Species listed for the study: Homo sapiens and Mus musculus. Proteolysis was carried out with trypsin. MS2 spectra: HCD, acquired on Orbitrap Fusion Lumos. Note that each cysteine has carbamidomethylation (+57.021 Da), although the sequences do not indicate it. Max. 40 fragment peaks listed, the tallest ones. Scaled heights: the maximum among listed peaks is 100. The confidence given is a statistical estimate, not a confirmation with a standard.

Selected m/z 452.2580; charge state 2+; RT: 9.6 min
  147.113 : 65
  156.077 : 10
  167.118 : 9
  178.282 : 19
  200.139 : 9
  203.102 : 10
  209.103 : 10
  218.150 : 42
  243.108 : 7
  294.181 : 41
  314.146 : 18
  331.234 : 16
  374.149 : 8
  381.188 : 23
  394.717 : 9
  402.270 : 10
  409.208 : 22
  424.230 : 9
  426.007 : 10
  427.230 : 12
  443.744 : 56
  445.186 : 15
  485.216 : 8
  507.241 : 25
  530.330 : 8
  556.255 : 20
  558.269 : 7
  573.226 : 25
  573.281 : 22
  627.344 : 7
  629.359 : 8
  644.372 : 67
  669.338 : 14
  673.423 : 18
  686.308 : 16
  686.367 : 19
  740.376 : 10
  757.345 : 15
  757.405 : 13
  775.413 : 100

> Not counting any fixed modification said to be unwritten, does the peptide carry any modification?
No modification to report.

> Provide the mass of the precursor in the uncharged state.
902.501 Da, calculated as (m/z − 1.00728) × 2.

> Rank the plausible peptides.
KMNQALAK (99%)

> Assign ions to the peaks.
147.113 is y1; 200.139 is y2-H2O; 218.150 is y2; 243.108 is int NQ; 314.146 is int NQA; 331.234 is y3; 374.149 is int MNQ; 402.270 is y4; 427.230 is int NQAL; 443.744 is prec-NH3²⁺; 445.186 is int MNQA; 485.216 is b4-NH3; 530.330 is y5; 556.255 is b5-NH3; 573.281 is b5; 627.344 is y6-NH3; 644.372 is y6; 669.338 is b6-NH3; 686.367 is b6; 740.376 is b7-NH3; 757.405 is b7; 775.413 is y7

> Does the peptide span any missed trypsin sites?
The sequence shows 1: after K1.

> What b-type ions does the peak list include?
b5, b6 and b7.

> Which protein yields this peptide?
HAUS augmin-like complex subunit 2 (HAUS2, Q9NVX0, Homo sapiens), residues 165 to 172.